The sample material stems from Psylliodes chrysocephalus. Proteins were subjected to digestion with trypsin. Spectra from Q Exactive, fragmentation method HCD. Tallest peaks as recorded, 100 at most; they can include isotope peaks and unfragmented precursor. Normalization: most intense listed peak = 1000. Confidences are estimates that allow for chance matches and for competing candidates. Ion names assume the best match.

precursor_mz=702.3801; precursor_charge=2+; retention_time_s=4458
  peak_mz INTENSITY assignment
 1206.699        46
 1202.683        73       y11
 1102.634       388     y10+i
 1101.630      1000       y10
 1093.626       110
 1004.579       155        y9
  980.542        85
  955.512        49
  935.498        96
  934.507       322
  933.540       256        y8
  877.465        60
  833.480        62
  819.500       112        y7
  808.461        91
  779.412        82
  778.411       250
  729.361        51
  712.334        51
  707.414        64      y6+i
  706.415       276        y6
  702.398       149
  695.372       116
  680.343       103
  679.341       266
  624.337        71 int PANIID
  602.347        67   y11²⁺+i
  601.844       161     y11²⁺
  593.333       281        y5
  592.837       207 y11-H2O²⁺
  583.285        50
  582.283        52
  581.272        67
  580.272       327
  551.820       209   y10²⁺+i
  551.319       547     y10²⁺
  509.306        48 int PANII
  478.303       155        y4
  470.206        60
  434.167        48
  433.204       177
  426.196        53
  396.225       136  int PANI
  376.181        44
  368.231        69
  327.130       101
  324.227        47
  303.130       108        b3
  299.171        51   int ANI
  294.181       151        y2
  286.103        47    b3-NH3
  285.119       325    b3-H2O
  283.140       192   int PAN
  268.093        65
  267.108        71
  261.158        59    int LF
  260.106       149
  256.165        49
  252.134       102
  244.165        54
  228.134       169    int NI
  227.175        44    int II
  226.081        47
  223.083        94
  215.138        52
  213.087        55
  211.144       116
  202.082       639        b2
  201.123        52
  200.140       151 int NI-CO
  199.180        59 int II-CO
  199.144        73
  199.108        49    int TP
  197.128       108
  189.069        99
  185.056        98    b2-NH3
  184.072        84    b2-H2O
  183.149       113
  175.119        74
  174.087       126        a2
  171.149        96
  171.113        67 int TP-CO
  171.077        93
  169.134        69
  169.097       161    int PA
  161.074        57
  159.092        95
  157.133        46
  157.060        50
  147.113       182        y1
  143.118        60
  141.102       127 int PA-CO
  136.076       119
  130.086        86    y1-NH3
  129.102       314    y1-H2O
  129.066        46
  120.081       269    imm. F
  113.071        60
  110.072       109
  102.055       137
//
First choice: NSTPANIIDALFK
Estimated probability: 99%
Mods: none; Mass error: +0.0 ppm; Intensity explained: 59%; Bonds covered: 10 of 12; Protein match: 27 kDa hemolymph protein (PSYICH_LOCUS15510, A0A9P0DDS2); Organism: Psylliodes chrysocephalus